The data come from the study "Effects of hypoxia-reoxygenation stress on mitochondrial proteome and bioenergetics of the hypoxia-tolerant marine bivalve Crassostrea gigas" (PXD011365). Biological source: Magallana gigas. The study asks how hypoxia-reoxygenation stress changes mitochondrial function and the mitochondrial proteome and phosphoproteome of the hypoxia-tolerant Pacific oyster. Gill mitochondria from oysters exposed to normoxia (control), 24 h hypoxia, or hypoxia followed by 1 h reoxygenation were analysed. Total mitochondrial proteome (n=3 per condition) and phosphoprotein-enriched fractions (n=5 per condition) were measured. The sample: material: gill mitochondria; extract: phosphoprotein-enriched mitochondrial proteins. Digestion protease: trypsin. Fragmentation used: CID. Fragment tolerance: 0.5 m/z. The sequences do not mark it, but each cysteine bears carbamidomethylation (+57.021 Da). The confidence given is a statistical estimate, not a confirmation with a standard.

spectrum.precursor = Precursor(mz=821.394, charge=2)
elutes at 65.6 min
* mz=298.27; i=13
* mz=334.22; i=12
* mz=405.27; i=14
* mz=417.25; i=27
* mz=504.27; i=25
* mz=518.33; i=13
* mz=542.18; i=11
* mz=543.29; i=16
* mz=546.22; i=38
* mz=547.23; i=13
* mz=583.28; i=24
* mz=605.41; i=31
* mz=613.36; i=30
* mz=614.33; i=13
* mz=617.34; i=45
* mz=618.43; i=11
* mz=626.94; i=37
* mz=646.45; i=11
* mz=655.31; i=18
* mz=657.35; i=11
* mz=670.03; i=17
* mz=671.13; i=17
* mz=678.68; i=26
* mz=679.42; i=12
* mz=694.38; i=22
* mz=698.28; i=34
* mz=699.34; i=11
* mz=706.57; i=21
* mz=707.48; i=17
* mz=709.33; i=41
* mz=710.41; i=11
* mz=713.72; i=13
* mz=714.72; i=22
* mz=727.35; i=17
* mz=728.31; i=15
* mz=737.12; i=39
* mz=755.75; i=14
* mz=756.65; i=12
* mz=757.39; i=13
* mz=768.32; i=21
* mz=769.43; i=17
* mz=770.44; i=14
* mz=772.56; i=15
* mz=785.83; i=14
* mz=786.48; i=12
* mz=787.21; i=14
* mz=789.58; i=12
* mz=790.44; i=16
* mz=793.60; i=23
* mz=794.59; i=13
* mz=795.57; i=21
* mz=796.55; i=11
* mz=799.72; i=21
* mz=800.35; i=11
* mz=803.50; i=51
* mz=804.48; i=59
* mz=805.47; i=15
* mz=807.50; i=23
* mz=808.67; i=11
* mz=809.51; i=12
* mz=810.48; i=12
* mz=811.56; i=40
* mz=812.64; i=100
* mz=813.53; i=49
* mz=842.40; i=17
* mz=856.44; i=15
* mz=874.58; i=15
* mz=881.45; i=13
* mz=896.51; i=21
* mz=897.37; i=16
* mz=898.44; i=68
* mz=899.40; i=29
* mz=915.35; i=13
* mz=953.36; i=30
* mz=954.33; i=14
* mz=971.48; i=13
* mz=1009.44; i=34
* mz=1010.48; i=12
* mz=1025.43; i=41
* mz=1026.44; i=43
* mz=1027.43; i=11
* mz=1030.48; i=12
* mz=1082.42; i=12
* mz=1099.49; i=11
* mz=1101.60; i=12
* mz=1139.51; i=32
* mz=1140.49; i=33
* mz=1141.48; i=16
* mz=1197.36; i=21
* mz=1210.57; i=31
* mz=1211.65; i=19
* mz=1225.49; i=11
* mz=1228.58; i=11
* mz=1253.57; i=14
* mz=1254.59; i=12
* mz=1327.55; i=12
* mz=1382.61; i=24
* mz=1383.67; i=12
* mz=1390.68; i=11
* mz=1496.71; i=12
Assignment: MKELDEQYTSELR, probability 0.99
Modified residues: none
Formula: C69H112N18O26S
Cleavages seen: 9 of 12
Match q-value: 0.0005
Order not shown by the fragments: M1-K2, E11-R13
Peaks accounted for: y3+ 417.25, y4+ 504.27, y5+ 605.41, y6+ 768.32, y7+ 896.51, y8+ 1025.43, y9+ 1140.49, y10+ 1253.57, y11+ 1382.61, b5+ 617.34, b10+ 1225.49, b7-H2O+ 856.44, parent-H2O++ 812.64, b5+ isotope 618.43, y9+ isotope 1141.48, y10+ isotope 1254.59, y11+ isotope 1383.67